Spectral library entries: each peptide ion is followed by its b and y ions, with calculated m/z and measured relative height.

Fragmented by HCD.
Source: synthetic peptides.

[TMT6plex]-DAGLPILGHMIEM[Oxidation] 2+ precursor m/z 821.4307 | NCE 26
166.053 | 2 y1
295.096 | 7 y2
345.197 | 8 b1
408.180 | 4 y3
416.234 | 3 b2
473.256 | 3 b3
539.220 | 10 y4
552.324 | 60 b9^2
585.307 | 4 y10^2
586.340 | 30 b4
617.844 | 96 b10^2
674.386 | 100 b11^2
676.279 | 9 y5
733.301 | 20 y6
738.908 | 97 b12^2
796.477 | 20 b6
846.385 | 11 y7
909.561 | 19 b7
966.582 | 15 b8
1056.522 | 10 y9
1103.641 | 8 b9
1169.606 | 2 y10
1234.682 | 2 b10
1297.664 | 2 y12

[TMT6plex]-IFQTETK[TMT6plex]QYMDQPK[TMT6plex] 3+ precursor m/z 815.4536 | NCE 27
343.254 | 26 b1
376.276 | 17 y1
473.328 | 33 y2
490.323 | 7 b2
601.387 | 47 y3
618.381 | 6 b3
653.892 | 10 b7^2
716.414 | 10 y4
717.922 | 19 b8^2
719.429 | 6 b4
748.421 | 6 y8^2
798.945 | 17 y9^2
799.453 | 35 b9^2
847.455 | 9 y5
848.472 | 12 b5
863.466 | 5 y10^2
864.973 | 19 b10^2
913.990 | 9 y11^2
922.487 | 100 b11^2
978.019 | 8 y12^2
986.516 | 17 b12^2
1051.553 | 24 y13^2

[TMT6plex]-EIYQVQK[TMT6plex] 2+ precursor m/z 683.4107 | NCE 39
359.213 | 100 b1
376.276 | 45 y1
472.297 | 48 b2
504.334 | 43 y2
603.403 | 30 y3
635.360 | 28 b3
731.461 | 17 y4
763.419 | 41 b4
862.487 | 17 b5
894.525 | 20 y5
990.546 | 6 b6
1007.609 | 10 y6